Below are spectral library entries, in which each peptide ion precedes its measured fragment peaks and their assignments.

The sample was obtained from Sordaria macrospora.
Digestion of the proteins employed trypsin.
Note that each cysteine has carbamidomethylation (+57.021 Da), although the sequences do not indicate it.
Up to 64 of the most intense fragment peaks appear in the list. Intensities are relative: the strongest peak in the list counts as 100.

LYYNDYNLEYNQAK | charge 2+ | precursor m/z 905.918
129.102 → 5 "y1-18"
136.076 → 100 "imm(Y)"
147.113 → 6 "y1"
183.112 → 3
200.139 → 3 "y2-18"
218.150 → 10 "y2"
233.093 → 8
243.108 → 3 "int. NQ"
249.160 → 81 "a2"
250.119 → 4 "int. YN-28"
261.088 → 4
277.154 → 47 "b2"
278.113 → 16 "int. YN"
299.139 → 14 "int. YY-28"
301.815 → 6
327.132 → 6 "int. YY"
328.198 → 4 "y3-18"
329.183 → 5 "y3-17"
346.212 → 5 "y3"
376.112 → 4
393.140 → 30 "int. YND"
395.195 → 4
406.174 → 4 "int. YNQ"
440.215 → 3 "b3"
441.176 → 4 "int. YYN"
443.227 → 6 "y4-17"
460.250 → 27 "y4"
489.199 → 3
509.240 → 4
511.182 → 7
539.176 → 3
556.199 → 7 "int. YYND"
606.286 → 5 "y5-17"
623.314 → 40 "y5"
652.263 → 4 "b5-17"
653.238 → 4
669.291 → 3 "b5"
670.282 → 3
705.328 → 4
734.341 → 6 "y6-18"
752.357 → 41 "y6"
766.300 → 3
787.330 → 3
792.367 → 12
815.327 → 3 "b6-17"
825.380 → 4
865.444 → 26 "y7"
895.340 → 3
912.360 → 4
962.454 → 8 "y8-17"
979.484 → 36 "y8"
1126.516 → 4
1142.546 → 30 "y9"
1240.544 → 3 "y10-17"
1241.532 → 4
1257.570 → 22 "y10"
1354.579 → 8 "y11-17"
1371.615 → 24 "y11"
1372.618 → 27 "y11 isotope"
1383.573 → 4
1517.650 → 4 "y12-17"
1518.668 → 7
1534.707 → 8
1535.682 → 34
Confidence in the match: almost certain

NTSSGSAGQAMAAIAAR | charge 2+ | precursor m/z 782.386
129.102 → 27
141.066 → 9
147.112 → 18
157.134 → 8
158.093 → 36 "y1-17"
173.092 → 33
175.119 → 13 "y1"
186.087 → 81 "int. GQ"
188.102 → 11 "a2"
196.322 → 15
198.087 → 8 "b2-18"
212.103 → 8
216.098 → 44 "b2"
230.114 → 7
239.113 → 7
240.098 → 19
257.124 → 46 "int. AGQ"
262.119 → 13
274.140 → 19
283.141 → 7
285.118 → 7 "b3-18"
301.151 → 11
317.192 → 22 "y3"
354.141 → 16
361.187 → 12
371.166 → 26
402.199 → 15
456.187 → 7
473.208 → 17
501.208 → 18
501.314 → 9 "y5"
518.236 → 42
528.275 → 13
555.254 → 9
572.358 → 11 "y6"
583.250 → 7
600.273 → 11
617.304 → 8
656.336 → 22
703.390 → 33 "y7"
717.336 → 8
739.365 → 7
755.406 → 10
757.376 → 9
774.428 → 70 "y8"
828.420 → 9
831.431 → 7
856.449 → 8
890.477 → 8
902.465 → 27
927.479 → 7
947.483 → 56
959.510 → 100 "y10"
998.494 → 8
1016.512 → 25
1030.545 → 54 "y11"
1046.541 → 40
1117.591 → 31 "y12"
1144.576 → 10
1174.606 → 52 "y13"
1193.614 → 9
1261.627 → 40 "y14"
1307.640 → 24
1348.649 → 25 "y15"
Confidence in the match: highly likely

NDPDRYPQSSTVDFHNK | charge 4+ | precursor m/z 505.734
143.045 → 17
147.077 → 4
157.061 → 15
167.045 → 19
173.129 → 12
184.071 → 45
185.056 → 21
185.093 → 4
202.082 → 40 "a2"
212.067 → 6 "b2-18"
213.051 → 8 "b2-17"
226.119 → 19 "int. PQ"
230.077 → 43 "b2"
252.109 → 11 "int. HN"
258.108 → 5
261.156 → 31 "y2"
265.082 → 5
285.133 → 11 "int. FH"
315.156 → 4
369.188 → 19 "int. PDR"
381.189 → 11 "y3-17"
398.214 → 27 "y3"
400.165 → 13
435.199 → 6 "int. DRY"
448.712 → 13
457.710 → 6
474.233 → 3 "y8^2+"
498.730 → 4
499.230 → 12 "int. VDFH"
514.211 → 3
532.252 → 43 "int. PDRY"
539.225 → 3
545.283 → 67 "y4"
549.274 → 5
564.204 → 7
597.953 → 5
601.311 → 10
642.297 → 4 "y5-18"
643.285 → 9 "y5-17"
646.331 → 35
660.310 → 100 "y5"
702.283 → 7
714.318 → 5
727.266 → 13
729.361 → 30
744.301 → 9 "b6-17"
747.342 → 3
757.359 → 65 "int. PDRYPQ"
759.376 → 48 "y6"
761.322 → 3 "b6"
816.391 → 6
826.379 → 10
844.396 → 23
860.422 → 37 "y7"
913.415 → 6
947.464 → 11 "y8"
948.454 → 9
1014.449 → 17
1032.476 → 3
1034.489 → 41 "y9"
1149.519 → 3
1246.567 → 7
1755.817 → 8
1773.831 → 9 "y15-17"
Confidence in the match: almost certain

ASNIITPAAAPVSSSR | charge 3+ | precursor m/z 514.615
129.103 → 3
136.076 → 2
141.102 → 5 "int. PA-28"
147.113 → 2
159.077 → 3 "b2"
159.092 → 3
169.097 → 8 "int. PA"
169.133 → 14 "int. PV-28"
175.119 → 6 "y1"
187.144 → 3 "int. IT-28"
197.128 → 7 "int. PV"
199.181 → 2
200.139 → 5 "int. NI-28"
202.083 → 2 "int. SN"
215.139 → 3 "int. IT"
228.134 → 3 "int. NI"
240.134 → 10 "int. PAA"
245.124 → 2 "a3"
255.109 → 3 "b3-18"
261.154 → 2
270.144 → 3 "int. TPA"
273.119 → 10 "b3"
283.176 → 2
311.171 → 7 "int. PAAA"
315.166 → 2 "int. SNI"
317.173 → 5
341.181 → 6 "int. TPAA"
349.183 → 4 "y3"
358.208 → 10 "a4"
386.204 → 10 "b4"
394.207 → 3
412.217 → 4
419.188 → 2 "y4-17"
436.214 → 33 "y4"
454.265 → 2
469.239 → 3
470.309 → 3
471.754 → 2 "y10^2+"
472.252 → 4
487.250 → 2
499.288 → 3 "b5"
535.283 → 19 "y5"
564.318 → 2
582.326 → 4 "b6-18"
583.321 → 2
600.337 → 6 "b6"
614.319 → 3
615.318 → 3
615.410 → 2
625.331 → 2
632.336 → 100 "y6"
679.365 → 2
697.379 → 2
703.372 → 11 "y7"
715.372 → 2
751.406 → 3 "b8-17"
768.428 → 4 "b8"
774.410 → 14 "y8"
839.467 → 2 "b9"
845.451 → 7 "y9"
932.443 → 3
942.502 → 9 "y10"
1044.551 → 2
1358.702 → 5
Confidence in the match: almost certain